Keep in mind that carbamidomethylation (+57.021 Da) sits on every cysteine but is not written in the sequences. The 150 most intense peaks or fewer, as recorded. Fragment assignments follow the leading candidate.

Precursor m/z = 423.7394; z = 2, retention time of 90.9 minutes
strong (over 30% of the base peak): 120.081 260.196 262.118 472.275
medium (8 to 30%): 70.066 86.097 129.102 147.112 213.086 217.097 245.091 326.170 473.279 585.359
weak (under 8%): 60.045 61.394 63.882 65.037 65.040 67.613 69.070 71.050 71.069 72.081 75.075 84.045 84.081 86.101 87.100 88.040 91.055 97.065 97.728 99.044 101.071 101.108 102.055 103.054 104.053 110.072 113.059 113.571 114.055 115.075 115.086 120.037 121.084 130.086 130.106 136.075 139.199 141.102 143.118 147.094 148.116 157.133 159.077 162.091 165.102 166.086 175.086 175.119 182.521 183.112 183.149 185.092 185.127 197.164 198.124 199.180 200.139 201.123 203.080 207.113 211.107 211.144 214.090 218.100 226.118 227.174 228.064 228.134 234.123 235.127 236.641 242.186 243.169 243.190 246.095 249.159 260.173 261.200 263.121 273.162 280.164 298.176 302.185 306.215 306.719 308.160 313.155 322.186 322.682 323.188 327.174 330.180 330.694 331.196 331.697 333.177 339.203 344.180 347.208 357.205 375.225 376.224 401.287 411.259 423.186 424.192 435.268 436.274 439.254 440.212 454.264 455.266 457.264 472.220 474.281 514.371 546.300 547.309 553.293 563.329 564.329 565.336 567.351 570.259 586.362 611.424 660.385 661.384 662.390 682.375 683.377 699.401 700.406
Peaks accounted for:
ion	m/z
y1 +K	147.112
y2 +L	260.196
y3 +D	375.225
y4 +P	472.275
y4^2	236.641
y5 +I	585.359
y6 +N	699.401
b2 +FN	262.118
y1-H2O	129.102
y1-NH3	130.086
y2-H2O	242.186
y2-NH3	243.169
y4-H2O	454.264
y5-H2O	567.351
y6-NH3	682.375
b2-NH3	245.091
b5-NH3	570.259
a2	234.123
a3	347.208
IP-CO internal	183.149
PD-CO internal	185.092
NI-CO internal	200.139
IP internal	211.144
PD internal	213.086
NI internal	228.134
IPD internal	326.170
IPDL internal	439.254
NIPD internal	440.212
imm P	70.066
imm K-NH3	84.081
imm L/I	86.097
imm D	88.040
imm K	101.108
imm F	120.081
imm P 13C	71.069
imm L/I 13C	87.100
imm F 13C	121.084
y1-H2O 13C	130.106
y1 13C	148.116
PD internal 13C	214.090
a2 13C	235.127
y2-H2O 13C	243.190
b2-NH3 13C	246.095
y2 13C	261.200
b2 13C	263.121
IPD internal 13C	327.174
y4-H2O 13C	455.266
y4 13C	473.279
y4 13C2	474.281
y5 13C	586.362
y6-NH3 13C	683.377
y6 13C	700.406
Hits:
#1 FNIPDLK: 0.99
Modified residues: none
Calculated mass: 845.4647 Da
Precursor mass error: -0.5 ppm
Explained intensity: 80%
Bonds covered: 6 of 6
Protein match: V-type proton ATPase subunit C 1 (Atp6v1c1, Q9Z1G3)
Protein positions: 38-44
Precursor neutral mass: 845.464 Da
Order not shown by the fragments: none

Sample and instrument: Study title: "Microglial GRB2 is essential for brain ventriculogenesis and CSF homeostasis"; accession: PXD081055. The sample was taken from Mus musculus. Sample details: material: whole brain; genotype: microglia-specific Grb2 knockout (Cx3cr1-Cre Grb2 fl/fl); health: hydrocephalus. Cleaved with trypsin. The measurements used Q Exactive Plus as the mass spectrometer and HCD for fragmentation.